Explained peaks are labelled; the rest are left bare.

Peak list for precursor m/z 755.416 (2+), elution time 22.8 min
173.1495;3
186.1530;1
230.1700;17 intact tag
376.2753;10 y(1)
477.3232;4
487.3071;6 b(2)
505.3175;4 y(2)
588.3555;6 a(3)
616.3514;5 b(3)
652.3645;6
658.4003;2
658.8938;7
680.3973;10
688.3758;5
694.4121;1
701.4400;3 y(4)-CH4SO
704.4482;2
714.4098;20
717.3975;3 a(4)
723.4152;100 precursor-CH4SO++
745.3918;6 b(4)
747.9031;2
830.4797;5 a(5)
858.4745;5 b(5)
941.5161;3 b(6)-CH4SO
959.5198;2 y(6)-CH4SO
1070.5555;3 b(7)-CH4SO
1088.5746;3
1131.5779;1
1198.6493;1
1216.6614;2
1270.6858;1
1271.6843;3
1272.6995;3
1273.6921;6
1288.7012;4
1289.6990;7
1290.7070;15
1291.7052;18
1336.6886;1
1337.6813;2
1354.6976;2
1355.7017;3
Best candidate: EK[TMT6plex]EELM[Oxidation]EK[TMT6plex], highly likely
Calculated mass: 1508.8162 Da
Explained intensity: 57%
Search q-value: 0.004
Source protein: Moesin (Msn, O35763)
Taxon: Rattus norvegicus
Neutral mass: 1508.817 Da

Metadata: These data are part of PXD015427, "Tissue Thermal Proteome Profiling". Source species: Rattus norvegicus. Proteolysis was carried out with trypsin. Fragment spectra were generated by HCD and measured on Q Exactive.